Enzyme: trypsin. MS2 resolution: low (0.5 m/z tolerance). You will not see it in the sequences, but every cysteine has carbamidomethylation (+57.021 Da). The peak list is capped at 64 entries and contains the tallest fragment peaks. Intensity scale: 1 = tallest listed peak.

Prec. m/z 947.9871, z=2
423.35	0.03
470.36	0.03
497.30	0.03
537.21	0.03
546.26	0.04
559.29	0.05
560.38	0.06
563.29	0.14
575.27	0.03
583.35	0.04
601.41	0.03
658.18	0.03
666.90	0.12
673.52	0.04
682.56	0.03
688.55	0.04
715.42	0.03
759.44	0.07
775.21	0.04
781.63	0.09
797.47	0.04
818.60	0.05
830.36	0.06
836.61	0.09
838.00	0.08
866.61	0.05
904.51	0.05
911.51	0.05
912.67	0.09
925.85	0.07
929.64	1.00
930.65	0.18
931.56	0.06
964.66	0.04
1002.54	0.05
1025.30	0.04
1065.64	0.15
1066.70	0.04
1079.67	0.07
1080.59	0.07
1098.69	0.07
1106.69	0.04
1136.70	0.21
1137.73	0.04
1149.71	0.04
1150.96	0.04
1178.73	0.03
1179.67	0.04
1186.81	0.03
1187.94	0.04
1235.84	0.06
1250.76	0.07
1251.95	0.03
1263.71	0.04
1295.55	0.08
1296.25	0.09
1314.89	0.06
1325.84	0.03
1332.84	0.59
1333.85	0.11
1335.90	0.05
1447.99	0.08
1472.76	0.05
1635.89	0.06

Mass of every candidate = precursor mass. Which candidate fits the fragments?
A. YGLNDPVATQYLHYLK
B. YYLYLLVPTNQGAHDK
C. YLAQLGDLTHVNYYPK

Choice A, YGLNDPVATQYLHYLK.

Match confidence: confident
Fragment matches: 423.35 y3 | 546.26 b5-NH3 | 560.38 y4 | 563.29 b5 | 666.90 y11++ | 673.52 y5 | 759.44 b7 | 781.63 y13++ | 830.36 b8 | 836.61 y6 | 838.00 y14++ | 931.56 b9 | 964.66 y7 | 1065.64 y8 | 1066.70 y8 isotope | 1136.70 y9 | 1137.73 y9 isotope | 1235.84 y10 | 1314.89 y11-H2O | 1332.84 y11 | 1333.85 y11 isotope | 1447.99 y12 | 1472.76 b13 | 1635.89 b14